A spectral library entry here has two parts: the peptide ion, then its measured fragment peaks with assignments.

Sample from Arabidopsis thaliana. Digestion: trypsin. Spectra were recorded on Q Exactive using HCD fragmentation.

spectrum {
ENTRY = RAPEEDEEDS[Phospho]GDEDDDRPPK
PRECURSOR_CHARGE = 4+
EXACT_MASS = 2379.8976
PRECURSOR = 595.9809
# m/z	intensidad [%]	asignación
226.248	93.4
227.103	10.0	internal-PE
228.146	53.8	b2
241.082	12.5
245.077	42.7	internal-ED
341.218	19.4	y3
427.849	10.1
454.241	78.1	b4
480.194	13.2
486.224	14.3	y8++
499.253	13.1
499.589	14.7
512.858	10.0
517.208	10.0
523.546	15.0
543.737	9.8	y9++
546.233	36.4
555.288	11.9	a5
572.251	21.5	y10++
583.283	67.9	b5
588.206	16.9
606.760	38.5	y11-H3PO4++
655.756	10.9	y11++
656.753	13.0	b12-H3PO4++
664.273	100.0	y12-H3PO4++
680.303	14.1	b6-H2O
698.311	73.1	b6
713.262	30.4	y12++
719.791	32.0
728.795	35.8	y13-H3PO4++
768.778	40.6	y13-H2O++
777.782	16.0	y13++
809.346	10.7	b7-H2O
827.355	34.9	b7
833.302	13.5	y14-H2O++
833.804	17.7	y14-H2O++ isotope
842.398	20.1	y7
850.831	11.2	y15-H3PO4++
900.321	14.1
971.448	11.1	y8
}
Match probability: 0.99

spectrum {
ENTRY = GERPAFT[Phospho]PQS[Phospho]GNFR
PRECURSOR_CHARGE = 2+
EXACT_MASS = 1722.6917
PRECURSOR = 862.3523
# m/z	intensidad [%]	asignación
175.119	2.5	y1
187.144	2.5
226.241	2.6
226.256	2.0
230.077	1.3
247.104	3.5
283.144	1.4
292.129	2.3
343.172	10.5	b3
375.162	1.7
439.197	2.1
493.252	4.3	y4
562.271	1.5	y5-H3PO4
658.331	3.2	b6
660.249	1.4	y5
720.336	1.6	y12-H3PO4++
741.368	21.2	b7-H3PO4
749.862	1.4
755.371	3.6
755.868	5.8
764.376	51.1
773.381	18.2
787.385	15.1	y7-H3PO4
804.360	6.0
804.858	6.8
812.870	2.3
813.364	100.0	precursor-H3PO4++
822.370	4.7
839.347	2.1	b7
842.183	1.6
842.584	1.3
853.349	3.2	precursor-H2O++
885.361	8.9	y7
968.397	1.5	y8-H3PO4
1064.457	1.8	b9
1133.478	2.4	b10-H3PO4
1185.577	2.0
1187.526	2.0
1283.556	2.5	y11-H3PO4
1381.531	3.7	y11
}
Match probability: 0.99

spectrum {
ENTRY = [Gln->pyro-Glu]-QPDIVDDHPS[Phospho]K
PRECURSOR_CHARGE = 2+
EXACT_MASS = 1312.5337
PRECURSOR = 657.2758
# m/z	intensidad [%]	asignación
143.118	9.5
147.113	5.3	y1
171.113	6.3
175.119	5.6
201.123	22.6
209.092	8.3	b2
224.103	6.1
226.251	22.9
230.077	12.2
286.140	11.2
313.187	14.4	y3-H3PO4
324.119	13.1	b3
343.161	6.3
346.182	4.3
369.224	7.7
409.208	33.3	a4
437.203	13.5	b4
446.730	5.0	y8-H3PO4++
450.246	5.6	y4-H3PO4
536.271	9.9	b5
565.273	5.3	y5-H3PO4
590.255	4.8
599.281	5.0
607.768	11.9
608.285	100.0	precursor-H3PO4++
680.299	19.1	y6-H3PO4
699.331	6.0
705.278	5.4
778.275	8.4	y6
779.367	23.9	y7-H3PO4
817.409	5.4
820.305	13.5
877.348	12.1	y7
883.459	4.4
891.344	11.2
903.382	6.5	b8
915.382	7.0
970.484	14.8
1045.514	5.5
1091.508	8.3
}
Match probability: 0.99

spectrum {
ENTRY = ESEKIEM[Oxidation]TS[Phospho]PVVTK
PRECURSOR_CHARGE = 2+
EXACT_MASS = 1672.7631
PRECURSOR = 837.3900
# m/z	intensidad [%]	asignación
152.057	3.8
226.248	9.1
230.150	7.3	y2-H2O
240.134	8.3
248.160	48.1	y2
328.114	4.2	b3-H2O
346.125	3.7	b3
347.229	19.9	y3
456.208	4.2	b4-H2O
474.219	6.9	b4
543.350	30.5	y5
569.293	10.0	b5-H2O
587.304	15.5	b5
664.831	7.2	y11++
710.349	4.1	y6
716.345	6.9	b6
747.397	6.5
756.401	6.3
757.384	6.6
766.387	14.2
770.391	8.0
770.891	8.4
779.395	31.8
788.403	50.8	precursor-H3PO4++
796.383	8.8
805.389	13.8	precursor-CH4SO++
811.396	3.5	y7
819.376	7.5
828.383	100.0	precursor-H2O++
863.383	3.9	b7
958.432	5.4	y8
989.504	4.6	y9-H3PO4
1015.439	6.2
1033.451	9.3	b9-H3PO4
1069.466	5.6	y9-H2O
1087.475	10.4	y9
1200.558	9.7	y10
1327.548	3.6	b11
1408.606	3.9	b12-H2O
1426.616	6.5	b12
}
Match probability: 0.98